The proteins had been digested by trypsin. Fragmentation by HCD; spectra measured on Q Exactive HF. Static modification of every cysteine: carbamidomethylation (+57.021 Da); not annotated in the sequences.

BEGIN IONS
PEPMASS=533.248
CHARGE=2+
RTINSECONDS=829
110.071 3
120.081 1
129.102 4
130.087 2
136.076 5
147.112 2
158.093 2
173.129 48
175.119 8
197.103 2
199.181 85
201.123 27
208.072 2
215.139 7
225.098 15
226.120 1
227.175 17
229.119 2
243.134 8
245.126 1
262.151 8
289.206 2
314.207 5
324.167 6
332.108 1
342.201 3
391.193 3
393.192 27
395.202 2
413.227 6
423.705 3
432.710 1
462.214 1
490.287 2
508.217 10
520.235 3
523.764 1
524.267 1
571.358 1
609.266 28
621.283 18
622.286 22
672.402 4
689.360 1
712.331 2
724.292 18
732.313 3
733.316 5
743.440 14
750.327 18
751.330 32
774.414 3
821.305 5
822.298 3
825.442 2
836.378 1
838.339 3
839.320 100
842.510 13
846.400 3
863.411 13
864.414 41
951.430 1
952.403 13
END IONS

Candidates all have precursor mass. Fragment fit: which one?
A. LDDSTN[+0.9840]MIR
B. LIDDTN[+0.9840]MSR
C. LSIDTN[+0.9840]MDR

B, sequence LIDDTN[+0.9840]MSR. How many b and y ions does each candidate match? 3 for A, 10 for B and 4 for C.

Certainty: 99%
Identified fragments: 839.320 y7; 199.181 a2; 609.266 y5; 201.123 int. ID-CO; 393.192 y3; 724.292 y6; 227.175 b2; 952.403 y8; 508.217 y4; 175.119 y1; 262.151 y2; 821.305 y7-H2O; 314.207 a3; 342.201 b3; 822.298 y7-NH3; 229.119 int. ID; 158.093 y1-NH3; 245.126 y2-NH3; 332.108 int. DDT